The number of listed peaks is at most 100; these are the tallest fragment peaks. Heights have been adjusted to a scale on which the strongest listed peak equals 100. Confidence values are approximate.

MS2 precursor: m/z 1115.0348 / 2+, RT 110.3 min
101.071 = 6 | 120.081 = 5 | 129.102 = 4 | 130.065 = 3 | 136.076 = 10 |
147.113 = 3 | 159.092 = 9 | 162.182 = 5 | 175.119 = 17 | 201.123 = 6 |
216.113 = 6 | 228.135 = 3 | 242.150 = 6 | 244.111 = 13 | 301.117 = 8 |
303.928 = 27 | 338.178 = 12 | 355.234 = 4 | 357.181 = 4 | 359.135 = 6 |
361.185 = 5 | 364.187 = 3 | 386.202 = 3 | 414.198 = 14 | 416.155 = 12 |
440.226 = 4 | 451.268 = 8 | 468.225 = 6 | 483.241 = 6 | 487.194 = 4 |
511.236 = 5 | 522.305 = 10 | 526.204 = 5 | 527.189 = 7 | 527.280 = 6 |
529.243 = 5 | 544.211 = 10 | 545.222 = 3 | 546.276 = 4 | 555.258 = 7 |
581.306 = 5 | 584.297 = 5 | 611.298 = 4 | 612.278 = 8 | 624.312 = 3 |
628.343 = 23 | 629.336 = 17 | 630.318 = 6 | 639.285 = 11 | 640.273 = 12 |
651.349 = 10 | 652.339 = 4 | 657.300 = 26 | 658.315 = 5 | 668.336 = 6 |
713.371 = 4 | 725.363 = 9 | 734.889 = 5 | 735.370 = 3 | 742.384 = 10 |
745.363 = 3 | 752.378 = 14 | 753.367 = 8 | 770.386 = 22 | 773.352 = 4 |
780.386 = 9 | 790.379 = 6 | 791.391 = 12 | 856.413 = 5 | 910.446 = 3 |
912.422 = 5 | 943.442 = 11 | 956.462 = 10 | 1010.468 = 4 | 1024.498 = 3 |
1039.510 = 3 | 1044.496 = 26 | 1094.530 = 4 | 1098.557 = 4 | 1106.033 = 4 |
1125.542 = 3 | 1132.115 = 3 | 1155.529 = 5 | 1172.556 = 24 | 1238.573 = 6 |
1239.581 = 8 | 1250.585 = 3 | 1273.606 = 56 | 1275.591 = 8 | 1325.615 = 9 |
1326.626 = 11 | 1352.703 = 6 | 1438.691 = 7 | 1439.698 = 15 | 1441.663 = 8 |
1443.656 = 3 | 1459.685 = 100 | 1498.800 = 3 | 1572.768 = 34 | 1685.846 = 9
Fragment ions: y1 +R 175.119, y2 +Y 338.178, y3 +L 451.268, y4 +A 522.305, y5 +E 651.349, y6 +E 780.386, y7 +Y 943.442, y8 +T 1044.496, y9 +Q 1172.556, y10 +T 1273.606, y11 +W 1459.685, y12 +I 1572.768, y13 +L 1685.846, b2 +GW 244.111, b4 +GD 416.155, b5 +Q 544.211, b6 +L 657.300, b7 +I 770.386, b8 +W 956.462, y9-NH3 1155.529, y11-H2O 1441.663, b5-H2O 526.204, b5-NH3 527.189, b6-H2O 639.285, b6-NH3 640.273, b7-H2O 752.378, b7-NH3 753.367, b9-H2O 1039.510, a2 216.113, a7 742.384, parent-H2O^2 1106.033, internal QL 242.150, internal QLI 355.234, internal WGD 359.135, internal GDQL 414.198, internal WGDQ 487.194, immonium Q 101.071, immonium Y 136.076, immonium W 159.092
Candidates:
1. GWGDQLIWTQTYEEALYR (99%)
Formula: C103H145N25O31 | From protein: Anterior gradient protein 2 homolog (Agr2, O88312) | Protein positions: 47-64 | Taxon: Mus musculus | Order taken from the database: G1-W2, G3-D4

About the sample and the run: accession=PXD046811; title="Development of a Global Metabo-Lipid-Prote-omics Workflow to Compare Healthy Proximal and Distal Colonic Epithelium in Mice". The sample derives from Mus musculus. Recorded for this sample: genotype: wild type; health: healthy. Protease used: trypsin. The mass spectrometer used was Q Exactive HF-X, with HCD as the fragmentation method.